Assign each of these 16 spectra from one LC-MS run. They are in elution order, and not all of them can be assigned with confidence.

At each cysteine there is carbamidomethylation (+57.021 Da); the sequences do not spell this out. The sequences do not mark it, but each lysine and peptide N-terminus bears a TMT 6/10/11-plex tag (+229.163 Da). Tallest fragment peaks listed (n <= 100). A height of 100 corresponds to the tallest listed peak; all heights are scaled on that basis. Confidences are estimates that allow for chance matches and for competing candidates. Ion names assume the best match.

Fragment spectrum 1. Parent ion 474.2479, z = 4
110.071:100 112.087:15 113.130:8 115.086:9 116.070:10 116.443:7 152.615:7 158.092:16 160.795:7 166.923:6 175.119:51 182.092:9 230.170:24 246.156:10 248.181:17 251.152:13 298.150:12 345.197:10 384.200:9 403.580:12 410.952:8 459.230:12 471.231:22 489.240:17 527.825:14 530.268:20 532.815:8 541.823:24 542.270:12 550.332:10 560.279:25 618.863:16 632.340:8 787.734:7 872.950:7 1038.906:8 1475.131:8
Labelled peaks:
- y1, 175.119
- y2, 246.156
- b1, 345.197
- b2^2, 251.152
- b6^2, 550.332
- b7^2, 618.863
- y1-NH3, 158.092
- y5-H3PO4, 489.240
- y6-H3PO4, 560.279
- b6-NH3^2, 541.823
- Imm-H, 110.071
- Imm-R-NH3, 112.087
- whole tag, 230.170
Rank 1: DRKPGSHASS(ph)SAR (prob. 0.45); alternatively DRKPGSHAS(ph)SSAR (prob. 0.40); alternatively DRKPGSHASSS(ph)AR (prob. 0.10)

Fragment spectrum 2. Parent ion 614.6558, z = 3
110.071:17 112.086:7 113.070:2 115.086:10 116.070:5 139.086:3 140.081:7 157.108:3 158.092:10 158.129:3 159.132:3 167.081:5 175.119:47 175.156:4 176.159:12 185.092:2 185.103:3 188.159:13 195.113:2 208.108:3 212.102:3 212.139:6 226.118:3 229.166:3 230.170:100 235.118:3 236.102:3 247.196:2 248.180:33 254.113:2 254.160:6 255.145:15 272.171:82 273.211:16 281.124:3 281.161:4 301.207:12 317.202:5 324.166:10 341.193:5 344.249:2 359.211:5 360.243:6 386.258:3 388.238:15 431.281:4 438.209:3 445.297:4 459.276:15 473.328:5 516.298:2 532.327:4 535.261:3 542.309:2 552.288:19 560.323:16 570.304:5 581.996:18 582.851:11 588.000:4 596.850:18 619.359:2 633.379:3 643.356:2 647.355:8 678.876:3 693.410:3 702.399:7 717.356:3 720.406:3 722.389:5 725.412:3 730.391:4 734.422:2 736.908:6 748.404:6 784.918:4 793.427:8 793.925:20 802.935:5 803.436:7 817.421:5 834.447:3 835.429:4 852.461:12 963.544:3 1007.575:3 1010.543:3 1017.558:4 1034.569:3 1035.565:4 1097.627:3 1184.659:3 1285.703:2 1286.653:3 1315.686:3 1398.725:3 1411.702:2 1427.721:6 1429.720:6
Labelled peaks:
- y1, 175.119
- y2, 272.171
- b1, 301.207
- b2, 388.238
- b3, 459.276
- b4, 560.323
- b5, 647.355
- b6, 748.404
- b7, 835.429
- b8^2, 596.850
- b10^2, 702.399
- y1-H2O, 157.108
- y1-NH3, 158.092
- y2-H2O, 254.160
- y2-NH3, 255.145
- y3-H3PO4, 341.193
- y5-H3PO4, 552.288
- y8-H3PO4, 1097.627
- y9-H3PO4, 1184.659
- y10-H3PO4, 1285.703
- y10-H3PO4^2, 643.356
- y11-H3PO4^2, 678.876
- y12-H3PO4^2, 722.389
- b4-H2O, 542.309
- b6-H2O, 730.391
- b7-H2O, 817.421
- b11-H3PO4^2, 736.908
- a1, 273.211
- a2, 360.243
- a3, 431.281
- a4, 532.327
- a5, 619.359
- a6, 720.406
- precursor-H3PO4^3, 581.996
- int. PN, 212.102
- int. SK, 445.297
- int. STSK, 633.379
- Imm-R-NH3, 112.086
- whole tag, 230.170
Rank 1: ASATSTSKPNS(ph)PR (prob. 0.99)
Theoretical neutral mass: 1840.9450 Da

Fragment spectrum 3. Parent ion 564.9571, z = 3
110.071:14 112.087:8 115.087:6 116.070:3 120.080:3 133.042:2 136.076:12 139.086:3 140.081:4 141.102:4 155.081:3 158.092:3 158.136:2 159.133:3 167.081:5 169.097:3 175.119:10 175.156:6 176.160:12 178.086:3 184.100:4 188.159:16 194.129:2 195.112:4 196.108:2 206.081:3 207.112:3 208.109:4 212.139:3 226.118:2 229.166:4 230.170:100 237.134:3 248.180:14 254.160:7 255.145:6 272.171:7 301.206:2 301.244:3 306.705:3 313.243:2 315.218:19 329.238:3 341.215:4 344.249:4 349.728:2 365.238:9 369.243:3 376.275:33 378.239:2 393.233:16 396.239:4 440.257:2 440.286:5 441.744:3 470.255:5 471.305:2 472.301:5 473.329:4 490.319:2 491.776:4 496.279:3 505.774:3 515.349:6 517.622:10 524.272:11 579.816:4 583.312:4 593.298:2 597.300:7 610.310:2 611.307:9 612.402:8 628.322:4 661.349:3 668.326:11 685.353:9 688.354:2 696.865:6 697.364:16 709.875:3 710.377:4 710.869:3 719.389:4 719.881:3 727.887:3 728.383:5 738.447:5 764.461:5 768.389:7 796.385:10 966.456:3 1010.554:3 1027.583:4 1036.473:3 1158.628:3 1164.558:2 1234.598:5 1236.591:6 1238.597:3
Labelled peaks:
- y1, 376.275
- y3^2, 315.218
- b1, 393.233
- b2, 524.272
- b3, 611.307
- b4, 668.326
- b5, 796.385
- y2-NH3, 515.349
- y3-NH3, 612.402
- y3-NH3^2, 306.705
- y4-H3PO4^2, 349.728
- b3-H2O, 593.298
- b7-H3PO4, 966.456
- b9-H3PO4^2, 610.310
- a1, 365.238
- a2, 496.279
- a3, 583.312
- a5, 768.389
- Imm-R-NH3, 112.087
- Imm-Y, 136.076
- whole tag, 230.170
Rank 1: YMSGQTS(ph)PRK (prob. 0.98)
Theoretical neutral mass: 1691.8472 Da

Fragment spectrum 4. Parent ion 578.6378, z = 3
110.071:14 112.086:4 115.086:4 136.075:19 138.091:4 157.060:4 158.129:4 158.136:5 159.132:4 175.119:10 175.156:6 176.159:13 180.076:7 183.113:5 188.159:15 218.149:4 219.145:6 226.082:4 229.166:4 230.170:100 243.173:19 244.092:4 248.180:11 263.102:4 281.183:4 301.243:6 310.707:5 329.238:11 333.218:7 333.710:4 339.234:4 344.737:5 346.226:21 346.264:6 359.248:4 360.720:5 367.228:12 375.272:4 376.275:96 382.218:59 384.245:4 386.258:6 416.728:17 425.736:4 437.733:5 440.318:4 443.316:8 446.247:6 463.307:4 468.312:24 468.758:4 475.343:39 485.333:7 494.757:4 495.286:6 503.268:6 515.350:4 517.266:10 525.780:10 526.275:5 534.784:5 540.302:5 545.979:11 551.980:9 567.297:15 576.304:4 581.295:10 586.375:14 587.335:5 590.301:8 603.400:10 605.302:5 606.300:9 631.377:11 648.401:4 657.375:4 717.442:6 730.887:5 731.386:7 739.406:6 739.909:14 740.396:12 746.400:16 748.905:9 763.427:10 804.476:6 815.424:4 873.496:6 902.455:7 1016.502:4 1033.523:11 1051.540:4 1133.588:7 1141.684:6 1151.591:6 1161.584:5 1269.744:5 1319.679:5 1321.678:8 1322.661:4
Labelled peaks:
- y1, 376.275
- y2, 475.343
- y3, 603.400
- y4, 717.442
- y5, 804.476
- b1, 329.238
- b2, 485.333
- b2^2, 243.173
- b3, 648.401
- b4, 763.427
- b4^2, 382.218
- y1-NH3, 359.248
- y3-NH3, 586.375
- y6-H3PO4, 873.496
- y8-H3PO4, 1151.591
- b2-NH3, 468.312
- b3-NH3, 631.377
- b4-NH3, 746.400
- b5-H3PO4^2, 416.728
- b7-H3PO4, 1033.523
- b7-H3PO4^2, 517.266
- b8-H3PO4, 1161.584
- b8-H3PO4^2, 581.295
- a1, 301.243
- precursor-H3PO4^3, 545.979
- Imm-R-NH3, 112.086
- Imm-Y, 136.075
- whole tag, 230.170
Rank 1: VRYDS(ph)SNQVK (prob. 0.98)
Theoretical neutral mass: 1732.8915 Da

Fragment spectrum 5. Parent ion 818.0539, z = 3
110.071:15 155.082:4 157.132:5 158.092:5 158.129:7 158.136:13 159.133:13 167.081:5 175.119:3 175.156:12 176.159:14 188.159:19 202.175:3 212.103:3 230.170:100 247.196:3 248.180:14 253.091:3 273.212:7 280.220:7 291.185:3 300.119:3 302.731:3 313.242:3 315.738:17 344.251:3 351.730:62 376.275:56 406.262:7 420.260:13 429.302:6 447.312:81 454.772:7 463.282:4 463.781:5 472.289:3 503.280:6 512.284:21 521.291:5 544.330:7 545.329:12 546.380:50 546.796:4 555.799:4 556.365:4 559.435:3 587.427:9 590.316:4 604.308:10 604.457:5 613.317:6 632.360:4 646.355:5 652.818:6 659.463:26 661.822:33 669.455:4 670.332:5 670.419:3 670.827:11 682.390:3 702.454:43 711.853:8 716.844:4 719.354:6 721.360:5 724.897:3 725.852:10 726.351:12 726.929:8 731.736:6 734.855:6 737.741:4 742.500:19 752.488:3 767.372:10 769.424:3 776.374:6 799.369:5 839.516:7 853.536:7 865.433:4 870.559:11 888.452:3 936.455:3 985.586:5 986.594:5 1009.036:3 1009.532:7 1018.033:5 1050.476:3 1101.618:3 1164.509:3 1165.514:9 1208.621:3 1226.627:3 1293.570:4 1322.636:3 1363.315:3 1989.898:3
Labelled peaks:
- y1, 376.275
- y2, 447.312
- y3, 546.380
- y4, 659.463
- b1, 587.427
- b2, 702.454
- b2^2, 351.730
- b3, 839.516
- b3^2, 420.260
- y2-H2O, 429.302
- y5-CH4SO, 742.500
- y6-CH4SO, 870.559
- y7-CH4SO, 985.586
- b4-H3PO4^2, 454.772
- b5-H3PO4^2, 512.284
- a1, 559.435
- Imm-H, 110.071
- whole tag, 230.170
- y7-CH4SO isotope, 986.594
Rank 1: KDHS(ph)DS(ph)DDQM(ox)LVAK (prob. 0.99)
Theoretical neutral mass: 2451.1363 Da

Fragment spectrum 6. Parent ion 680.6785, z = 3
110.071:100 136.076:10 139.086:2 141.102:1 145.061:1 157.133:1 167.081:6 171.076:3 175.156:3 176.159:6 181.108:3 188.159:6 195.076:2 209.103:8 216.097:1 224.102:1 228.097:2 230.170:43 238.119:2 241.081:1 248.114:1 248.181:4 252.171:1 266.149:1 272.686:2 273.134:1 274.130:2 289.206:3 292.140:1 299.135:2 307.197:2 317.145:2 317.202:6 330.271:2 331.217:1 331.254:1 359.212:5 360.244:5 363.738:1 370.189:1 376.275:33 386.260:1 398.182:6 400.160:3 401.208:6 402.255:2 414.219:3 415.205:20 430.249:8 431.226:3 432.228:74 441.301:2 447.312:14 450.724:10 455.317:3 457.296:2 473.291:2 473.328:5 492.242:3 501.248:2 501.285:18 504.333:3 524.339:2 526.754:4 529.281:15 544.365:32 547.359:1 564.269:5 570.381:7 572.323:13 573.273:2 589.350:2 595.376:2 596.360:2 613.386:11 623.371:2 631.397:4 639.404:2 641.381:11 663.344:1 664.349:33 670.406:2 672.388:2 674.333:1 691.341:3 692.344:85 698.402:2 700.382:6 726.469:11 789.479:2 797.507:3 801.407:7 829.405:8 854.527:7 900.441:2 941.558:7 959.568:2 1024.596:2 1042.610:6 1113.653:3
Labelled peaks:
- y1, 376.275
- y2, 447.312
- y3, 544.365
- y3^2, 272.686
- b1, 317.202
- b2, 432.228
- b3, 529.281
- b4, 692.344
- b5, 829.405
- b5^2, 415.205
- b6, 900.441
- b6^2, 450.724
- b7^2, 501.248
- b9^2, 573.273
- y4-H3PO4, 613.386
- y4-H3PO4^2, 307.197
- y5-H3PO4, 726.469
- y5-H3PO4^2, 363.738
- y6-H3PO4, 797.507
- y7-H3PO4, 854.527
- y8-H3PO4, 941.558
- y9-H3PO4, 1042.610
- y10-H3PO4, 1113.653
- b2-H2O, 414.219
- b4-H2O, 674.333
- b7-H2O^2, 492.242
- b9-H2O^2, 564.269
- a1, 289.206
- a3, 501.285
- a4, 664.349
- a5, 801.407
- int. SG, 145.061
- int. HA-CO, 181.108
- int. HA, 209.103
- int. SGA, 216.097
- int. ATSG, 317.145
- int. PYH, 398.182
- Imm-H, 110.071
- Imm-Y, 136.076
- whole tag, 230.170
Rank 1: SDPYHATSGALS(ph)PAK (prob. 0.99)
Theoretical neutral mass: 2039.0131 Da

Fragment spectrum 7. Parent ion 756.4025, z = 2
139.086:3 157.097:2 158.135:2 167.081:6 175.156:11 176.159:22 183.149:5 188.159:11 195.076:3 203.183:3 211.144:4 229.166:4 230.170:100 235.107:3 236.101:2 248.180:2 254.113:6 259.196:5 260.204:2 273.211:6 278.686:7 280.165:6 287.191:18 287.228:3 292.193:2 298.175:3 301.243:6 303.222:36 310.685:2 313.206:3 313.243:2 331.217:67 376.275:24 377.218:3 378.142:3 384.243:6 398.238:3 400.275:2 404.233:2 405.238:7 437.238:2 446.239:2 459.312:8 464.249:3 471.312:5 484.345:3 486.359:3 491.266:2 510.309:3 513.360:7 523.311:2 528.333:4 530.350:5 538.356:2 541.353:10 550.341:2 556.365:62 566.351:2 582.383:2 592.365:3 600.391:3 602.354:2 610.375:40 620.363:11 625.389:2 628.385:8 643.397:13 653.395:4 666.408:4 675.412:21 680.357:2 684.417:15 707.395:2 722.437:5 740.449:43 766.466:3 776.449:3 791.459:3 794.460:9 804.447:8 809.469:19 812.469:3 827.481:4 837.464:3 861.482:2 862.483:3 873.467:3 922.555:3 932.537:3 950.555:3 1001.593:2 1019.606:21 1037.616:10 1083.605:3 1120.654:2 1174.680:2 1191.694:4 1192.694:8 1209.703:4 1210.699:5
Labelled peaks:
- y1, 376.275
- y2, 523.311
- y3, 620.363
- y4, 707.395
- y5, 804.447
- b1, 331.217
- b3, 541.353
- y2-CH4SO, 459.312
- y3-CH4SO, 556.365
- y3-H2O, 602.354
- y4-CH4SO, 643.397
- y5-CH4SO, 740.449
- y6-H3PO4, 873.467
- y6-H3PO4^2, 437.238
- y8-H3PO4, 1083.605
- b4-H3PO4, 610.375
- b6-H3PO4, 794.460
- a1, 303.222
- a2, 400.275
- a3, 513.360
- int. PLS(ph), 378.142
- whole tag, 230.170
Rank 1: TPLS(ph)PSPM(ox)K (prob. 0.98)
Theoretical neutral mass: 1510.7872 Da

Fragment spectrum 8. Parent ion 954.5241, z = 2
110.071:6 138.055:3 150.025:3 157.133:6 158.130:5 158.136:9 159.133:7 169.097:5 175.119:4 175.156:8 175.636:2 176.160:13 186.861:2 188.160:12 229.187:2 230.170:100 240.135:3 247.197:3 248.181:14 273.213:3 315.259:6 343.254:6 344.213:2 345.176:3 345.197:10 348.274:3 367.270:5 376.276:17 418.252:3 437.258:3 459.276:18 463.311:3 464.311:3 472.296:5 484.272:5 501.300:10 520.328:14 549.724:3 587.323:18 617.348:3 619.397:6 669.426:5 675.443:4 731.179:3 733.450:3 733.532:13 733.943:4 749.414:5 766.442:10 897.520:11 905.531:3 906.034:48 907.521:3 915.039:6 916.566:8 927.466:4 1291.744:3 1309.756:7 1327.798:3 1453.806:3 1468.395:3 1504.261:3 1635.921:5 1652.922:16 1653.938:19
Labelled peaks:
- y1, 376.276
- y2, 463.311
- y3, 520.328
- y4, 619.397
- y7, 916.566
- b1, 345.197
- b2, 501.300
- y11-H3PO4, 1309.756
- b2-NH3, 484.272
- b5-H3PO4, 766.442
- precursor-H3PO4^2, 905.531
- whole tag, 230.170
Rank 1: DRPVS(ph)QPSLVGSK (prob. 0.98)
Theoretical neutral mass: 1907.0283 Da

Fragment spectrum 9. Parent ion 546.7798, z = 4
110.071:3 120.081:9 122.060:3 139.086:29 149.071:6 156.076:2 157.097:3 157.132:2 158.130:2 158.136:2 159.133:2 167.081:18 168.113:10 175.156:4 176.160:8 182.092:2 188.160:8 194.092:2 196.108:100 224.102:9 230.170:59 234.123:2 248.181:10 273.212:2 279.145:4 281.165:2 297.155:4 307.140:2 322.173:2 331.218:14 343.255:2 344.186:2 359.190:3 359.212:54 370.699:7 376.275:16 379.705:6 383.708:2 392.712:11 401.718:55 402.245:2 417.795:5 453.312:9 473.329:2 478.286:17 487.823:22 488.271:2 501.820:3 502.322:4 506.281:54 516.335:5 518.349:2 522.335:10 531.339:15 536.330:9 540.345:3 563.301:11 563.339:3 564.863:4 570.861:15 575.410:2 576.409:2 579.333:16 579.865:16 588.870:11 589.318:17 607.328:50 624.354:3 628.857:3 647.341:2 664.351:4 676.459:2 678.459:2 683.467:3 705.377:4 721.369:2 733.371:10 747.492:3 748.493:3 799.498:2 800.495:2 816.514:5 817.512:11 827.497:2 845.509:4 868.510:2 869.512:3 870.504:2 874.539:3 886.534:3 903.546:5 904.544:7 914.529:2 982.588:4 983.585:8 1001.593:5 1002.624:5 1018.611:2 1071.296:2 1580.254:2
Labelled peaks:
- y1, 376.275
- y3^2, 417.795
- y4^2, 453.312
- y7^2, 628.857
- b1, 359.212
- b2, 506.281
- b3, 607.328
- b4, 664.351
- y5-H3PO4^2, 487.823
- y6-H3PO4^2, 531.339
- y7-H3PO4^2, 579.865
- b2-H2O, 488.271
- b3-H2O, 589.318
- b5-H3PO4, 733.371
- a1, 331.218
- a2, 478.286
- a3, 579.333
- Imm-F, 120.081
- whole tag, 230.170
Rank 1: EFTGS(ph)PPSS(ph)ATKK (prob. 0.90); alternatively EFTGS(ph)PPS(ph)SATKK (prob. 0.05)
Theoretical neutral mass: 2183.0885 Da

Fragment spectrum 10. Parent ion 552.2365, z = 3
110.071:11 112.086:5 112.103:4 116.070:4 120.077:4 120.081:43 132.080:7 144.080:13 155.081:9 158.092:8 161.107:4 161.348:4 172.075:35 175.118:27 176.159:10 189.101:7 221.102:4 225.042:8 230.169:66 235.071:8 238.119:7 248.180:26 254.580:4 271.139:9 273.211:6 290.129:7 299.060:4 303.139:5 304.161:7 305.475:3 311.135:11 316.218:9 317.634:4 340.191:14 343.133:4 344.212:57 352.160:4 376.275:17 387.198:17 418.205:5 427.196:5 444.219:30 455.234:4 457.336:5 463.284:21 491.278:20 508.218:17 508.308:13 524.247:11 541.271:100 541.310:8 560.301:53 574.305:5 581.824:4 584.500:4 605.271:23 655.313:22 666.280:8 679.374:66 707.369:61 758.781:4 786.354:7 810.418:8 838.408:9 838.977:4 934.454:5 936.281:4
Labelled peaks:
- y1, 175.118
- y2, 304.161
- y4, 508.218
- y5, 605.271
- y5^2, 303.139
- b1, 344.212
- b2, 491.278
- y1-NH3, 158.092
- y3-CH4SO, 387.198
- y4-CH4SO, 444.219
- y5-CH4SO, 541.271
- y5-CH4SO^2, 271.139
- y6-CH4SO, 655.313
- y7-CH4SO, 786.354
- b3-H3PO4, 560.301
- b4-H3PO4, 707.369
- b5-H3PO4, 838.408
- a1, 316.218
- a2, 463.284
- Imm-R-NH3, 112.086
- Imm-F, 120.081
- whole tag, 230.169
Rank 1: NFS(ph)FMNPGM(ox)ER (prob. 0.99)
Theoretical neutral mass: 1653.6884 Da

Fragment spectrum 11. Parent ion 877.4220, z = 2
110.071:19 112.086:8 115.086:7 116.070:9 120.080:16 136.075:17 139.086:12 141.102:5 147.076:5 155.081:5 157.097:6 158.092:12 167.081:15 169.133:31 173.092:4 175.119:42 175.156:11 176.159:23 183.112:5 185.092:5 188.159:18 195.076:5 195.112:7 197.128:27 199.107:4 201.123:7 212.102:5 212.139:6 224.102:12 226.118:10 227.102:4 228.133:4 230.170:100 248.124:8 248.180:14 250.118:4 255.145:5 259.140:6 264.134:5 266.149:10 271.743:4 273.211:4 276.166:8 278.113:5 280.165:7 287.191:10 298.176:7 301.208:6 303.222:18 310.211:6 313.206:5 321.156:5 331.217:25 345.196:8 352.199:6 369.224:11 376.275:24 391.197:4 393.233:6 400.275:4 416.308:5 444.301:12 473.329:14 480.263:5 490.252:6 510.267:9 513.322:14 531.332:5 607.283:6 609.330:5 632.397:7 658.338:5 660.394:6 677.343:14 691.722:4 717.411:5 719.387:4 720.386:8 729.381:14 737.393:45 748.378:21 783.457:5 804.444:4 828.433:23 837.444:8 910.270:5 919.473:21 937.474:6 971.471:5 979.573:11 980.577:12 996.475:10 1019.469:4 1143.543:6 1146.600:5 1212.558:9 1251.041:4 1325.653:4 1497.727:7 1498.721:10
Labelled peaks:
- y1, 175.119
- y2, 276.166
- y4, 510.267
- y6, 737.393
- y9, 996.475
- y10, 1143.543
- b1, 331.217
- b2, 444.301
- y1-NH3, 158.092
- y2-NH3, 259.140
- y5-NH3, 607.283
- y6-H2O, 719.387
- y11-H3PO4, 1212.558
- y12-H3PO4, 1325.653
- b3-H3PO4, 513.322
- b4-H3PO4, 660.394
- b5-H3PO4, 717.411
- b6-H3PO4, 804.444
- b7-H3PO4, 919.473
- b9-H3PO4, 1146.600
- a1, 303.222
- a2, 416.308
- precursor-H3PO4^2, 828.433
- int. LNY, 391.197
- Imm-R-NH3, 112.086
- Imm-F, 120.080
- Imm-Y, 136.075
- whole tag, 230.170
Rank 1: TLS(ph)FGSDLNYATR (prob. 0.98)
Theoretical neutral mass: 1752.8287 Da

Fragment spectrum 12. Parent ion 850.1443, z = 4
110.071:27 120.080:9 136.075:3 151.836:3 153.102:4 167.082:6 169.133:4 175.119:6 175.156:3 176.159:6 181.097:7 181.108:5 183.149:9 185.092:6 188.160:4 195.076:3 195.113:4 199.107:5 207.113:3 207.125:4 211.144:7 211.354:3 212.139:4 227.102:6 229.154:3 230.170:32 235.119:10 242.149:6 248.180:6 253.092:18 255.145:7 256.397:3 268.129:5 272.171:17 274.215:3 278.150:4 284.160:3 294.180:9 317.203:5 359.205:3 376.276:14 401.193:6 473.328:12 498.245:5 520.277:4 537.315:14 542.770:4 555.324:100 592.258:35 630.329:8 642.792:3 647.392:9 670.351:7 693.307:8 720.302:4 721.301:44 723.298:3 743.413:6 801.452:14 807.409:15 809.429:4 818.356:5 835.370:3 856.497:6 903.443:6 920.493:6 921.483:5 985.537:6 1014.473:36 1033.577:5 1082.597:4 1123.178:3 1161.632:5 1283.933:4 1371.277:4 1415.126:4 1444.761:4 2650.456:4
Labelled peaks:
- y1, 175.119
- y2, 272.171
- y3, 359.205
- y5, 555.324
- y6, 670.351
- y7, 807.409
- y8, 920.493
- y9, 1033.577
- y10, 1161.632
- b1, 317.203
- b3, 592.258
- b4, 721.301
- b5, 818.356
- y2-NH3, 255.145
- y5-H2O, 537.315
- b7-H3PO4, 1014.473
- a4, 693.307
- int. SP-H2O, 167.082
- int. PT-H2O, 181.097
- int. PL-CO, 183.149
- int. SP, 185.092
- int. PP, 195.113
- int. PT, 199.107
- int. PH-CO, 207.125
- int. PL, 211.144
- int. EP, 227.102
- int. PH, 235.119
- int. LQ, 242.149
- int. HD, 253.092
- int. PVS, 284.160
- Imm-H, 110.071
- whole tag, 230.170
Rank 1: SCDEPLT(ph)PPPHS(ph)PTSMLQLIHDPVSPR (prob. 0.65); alternatively SCDEPLT(ph)PPPHSPTS(ph)MLQLIHDPVSPR (prob. 0.15); alternatively SCDEPLT(ph)PPPHSPT(ph)SMLQLIHDPVSPR (prob. 0.05); alternatively SCDEPLTPPPHS(ph)PTS(ph)MLQLIHDPVSPR (prob. 0.05)

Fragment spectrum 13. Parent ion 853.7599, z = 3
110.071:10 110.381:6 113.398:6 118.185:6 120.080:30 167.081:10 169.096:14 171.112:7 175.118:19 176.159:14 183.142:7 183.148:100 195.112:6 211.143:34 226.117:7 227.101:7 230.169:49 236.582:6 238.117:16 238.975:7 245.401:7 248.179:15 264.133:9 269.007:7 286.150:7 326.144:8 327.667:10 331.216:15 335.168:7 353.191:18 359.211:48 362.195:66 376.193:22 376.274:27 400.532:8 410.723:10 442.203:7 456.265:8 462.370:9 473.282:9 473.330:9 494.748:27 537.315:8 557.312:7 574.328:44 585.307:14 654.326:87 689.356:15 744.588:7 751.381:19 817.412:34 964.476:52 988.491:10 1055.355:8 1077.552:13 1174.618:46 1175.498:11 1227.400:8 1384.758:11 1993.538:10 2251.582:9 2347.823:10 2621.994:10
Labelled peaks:
- y1, 175.118
- y4, 473.282
- y5, 574.328
- y6, 689.356
- y8, 817.412
- y9, 964.476
- y10, 1077.552
- y11, 1174.618
- y13, 1384.758
- b1, 359.211
- b2, 456.265
- b3, 585.307
- y2-NH3, 286.150
- b4-H3PO4, 654.326
- b5-H3PO4, 751.381
- a1, 331.216
- a3, 557.312
- int. PA, 169.096
- int. IG, 171.112
- int. PI-CO, 183.148
- int. PP, 195.112
- int. PI, 211.143
- int. PE, 227.101
- Imm-F, 120.080
- whole tag, 230.169
Rank 1: EPES(ph)PPASAPIPLFGADTIGQR (prob. 0.99)
Theoretical neutral mass: 2558.2621 Da

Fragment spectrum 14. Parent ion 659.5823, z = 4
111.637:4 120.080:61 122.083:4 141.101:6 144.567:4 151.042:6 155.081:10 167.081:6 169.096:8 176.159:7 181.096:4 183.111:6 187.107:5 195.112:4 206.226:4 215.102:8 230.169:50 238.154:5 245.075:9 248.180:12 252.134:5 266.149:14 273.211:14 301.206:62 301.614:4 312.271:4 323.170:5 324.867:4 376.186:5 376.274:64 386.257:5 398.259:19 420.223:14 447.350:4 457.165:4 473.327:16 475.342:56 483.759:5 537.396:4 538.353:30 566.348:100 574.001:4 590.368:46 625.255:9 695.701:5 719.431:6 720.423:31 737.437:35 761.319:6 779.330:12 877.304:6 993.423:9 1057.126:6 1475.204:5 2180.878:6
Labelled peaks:
- y1, 376.274
- y2, 475.342
- y3, 590.368
- y4, 737.437
- b1, 301.206
- b2, 398.259
- b4, 566.348
- b6, 720.423
- y4-H2O, 719.431
- a1, 273.211
- a4, 538.353
- int. PA-CO, 141.101
- int. PG, 155.081
- int. PA, 169.096
- int. VD-CO, 187.107
- int. PP, 195.112
- int. VD, 215.102
- int. DE, 245.075
- int. PGP, 252.134
- int. PPA, 266.149
- int. PAPG, 323.170
- int. LFD, 376.186
- int. PPAPG, 420.223
- Imm-F, 120.080
- whole tag, 230.169
Rank 1: APPAPGPAS(ph)GGSGEVDELFDVK (prob. 0.55); alternatively APPAPGPASGGS(ph)GEVDELFDVK (prob. 0.35)

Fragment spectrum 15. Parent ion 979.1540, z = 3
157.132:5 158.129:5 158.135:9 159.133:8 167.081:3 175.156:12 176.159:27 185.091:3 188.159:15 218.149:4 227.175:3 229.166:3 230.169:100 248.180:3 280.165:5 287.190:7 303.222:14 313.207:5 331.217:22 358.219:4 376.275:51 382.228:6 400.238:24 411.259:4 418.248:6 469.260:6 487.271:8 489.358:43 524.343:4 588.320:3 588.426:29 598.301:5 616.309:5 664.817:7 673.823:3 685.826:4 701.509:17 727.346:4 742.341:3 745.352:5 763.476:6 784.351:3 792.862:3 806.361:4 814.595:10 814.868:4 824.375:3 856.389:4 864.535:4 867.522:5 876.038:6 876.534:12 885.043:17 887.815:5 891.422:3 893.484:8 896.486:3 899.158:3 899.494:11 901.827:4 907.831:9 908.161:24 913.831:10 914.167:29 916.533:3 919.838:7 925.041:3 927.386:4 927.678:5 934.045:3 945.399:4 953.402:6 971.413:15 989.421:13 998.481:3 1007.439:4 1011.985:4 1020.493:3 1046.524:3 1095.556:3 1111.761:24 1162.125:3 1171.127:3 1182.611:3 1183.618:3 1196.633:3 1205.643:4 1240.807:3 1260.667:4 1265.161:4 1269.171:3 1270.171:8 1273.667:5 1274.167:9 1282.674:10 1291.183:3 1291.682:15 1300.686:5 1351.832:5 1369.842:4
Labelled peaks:
- y1, 376.275
- y2, 489.358
- y3, 588.426
- y4, 701.509
- y5, 814.595
- y6, 927.678
- y8, 1111.761
- y9, 1240.807
- y10, 1369.842
- y11^2, 763.476
- b1, 331.217
- b2, 418.248
- y10-H2O, 1351.832
- y13-H3PO4^2, 876.038
- b2-H2O, 400.238
- b3-H3PO4, 487.271
- b4-H3PO4, 616.309
- b5-H3PO4, 745.352
- b7-H3PO4, 989.421
- a1, 303.222
- int. PSLL, 411.259
- int. PSLLL, 524.343
- whole tag, 230.169
- y13-H3PO4^2 isotope, 876.534
Rank 1: TSS(ph)EEEDS(ph)RREEPSLLLVLK (prob. 0.90); alternatively TS(ph)SEEEDS(ph)RREEPSLLLVLK (prob. 0.05)
Theoretical neutral mass: 2934.4394 Da

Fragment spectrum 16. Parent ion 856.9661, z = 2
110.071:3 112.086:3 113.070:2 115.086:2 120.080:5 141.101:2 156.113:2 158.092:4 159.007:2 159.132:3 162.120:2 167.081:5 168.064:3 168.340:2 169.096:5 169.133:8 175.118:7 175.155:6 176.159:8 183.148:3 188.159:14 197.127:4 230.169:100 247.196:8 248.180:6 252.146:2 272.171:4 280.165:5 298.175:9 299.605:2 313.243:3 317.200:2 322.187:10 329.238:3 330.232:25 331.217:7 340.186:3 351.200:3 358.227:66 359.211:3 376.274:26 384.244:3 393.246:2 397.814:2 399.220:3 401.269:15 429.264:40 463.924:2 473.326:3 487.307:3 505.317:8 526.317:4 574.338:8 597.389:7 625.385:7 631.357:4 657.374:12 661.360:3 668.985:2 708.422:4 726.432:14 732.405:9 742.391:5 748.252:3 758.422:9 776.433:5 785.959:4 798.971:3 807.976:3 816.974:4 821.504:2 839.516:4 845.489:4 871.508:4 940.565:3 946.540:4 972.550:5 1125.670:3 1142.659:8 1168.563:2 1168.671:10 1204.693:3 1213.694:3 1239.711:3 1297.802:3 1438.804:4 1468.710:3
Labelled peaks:
- y1, 376.274
- y2, 505.317
- b1, 329.238
- b3, 487.307
- b4, 574.338
- b7, 871.508
- precursor-H3PO4^2, 807.976
- whole tag, 230.169
Rank 1: VASSSLPVS(ph)AEK (prob. 0.80); alternatively VASSS(ph)LPVSAEK (prob. 0.05)

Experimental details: Species: Homo sapiens. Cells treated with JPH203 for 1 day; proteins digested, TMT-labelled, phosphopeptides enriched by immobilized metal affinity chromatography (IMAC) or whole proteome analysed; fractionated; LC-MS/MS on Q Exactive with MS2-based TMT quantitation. Recorded for this sample: strain: KKU-100; material: biliary tract cancer cells; extract: IMAC phosphopeptide enrichment. enzyme=trypsin. Recorded on Q Exactive.